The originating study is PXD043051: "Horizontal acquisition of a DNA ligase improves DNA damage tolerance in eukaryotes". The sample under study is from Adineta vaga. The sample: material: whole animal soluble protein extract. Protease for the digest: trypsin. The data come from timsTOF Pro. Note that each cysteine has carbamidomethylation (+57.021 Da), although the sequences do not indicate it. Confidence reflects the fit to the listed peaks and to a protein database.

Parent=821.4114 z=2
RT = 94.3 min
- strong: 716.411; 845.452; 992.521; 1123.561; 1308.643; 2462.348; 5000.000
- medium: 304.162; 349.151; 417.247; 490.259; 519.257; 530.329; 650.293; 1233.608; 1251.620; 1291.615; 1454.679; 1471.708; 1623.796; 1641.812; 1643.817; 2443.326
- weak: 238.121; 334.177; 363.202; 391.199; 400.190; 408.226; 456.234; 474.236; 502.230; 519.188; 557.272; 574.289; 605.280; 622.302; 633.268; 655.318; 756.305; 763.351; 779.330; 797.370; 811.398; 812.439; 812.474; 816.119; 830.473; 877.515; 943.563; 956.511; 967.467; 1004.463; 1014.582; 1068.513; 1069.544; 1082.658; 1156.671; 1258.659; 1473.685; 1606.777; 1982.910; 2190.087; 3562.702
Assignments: y2+ = 304.162, y3+ = 417.247, y4+ = 530.329, y5+ = 716.411, y6+ = 845.452, y7+ = 992.521, y8+ = 1123.561, y9+ = 1251.620, y10+ = 1308.643, y11+ = 1471.708, b3+ = 334.177, b4+ = 391.199, b5+ = 519.257, b6+ = 650.293, b7+ = 797.370, y9-H2O+ = 1233.608, y10-NH3+ = 1291.615, y11-NH3+ = 1454.679, b5-NH3+ = 502.230, b6-NH3+ = 633.268, a4+ = 363.202, a6+ = 622.302, precursor+ = 1641.812, internal YGQ = 349.151
Best match: GLYGQMFEWLIER
Probability: 99%
PTMs: none; Chemical formula: C77H112N18O20S; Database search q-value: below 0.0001; Observed mass: 1640.808 Da; Stretches of unproven order: G1-L2, E12-R13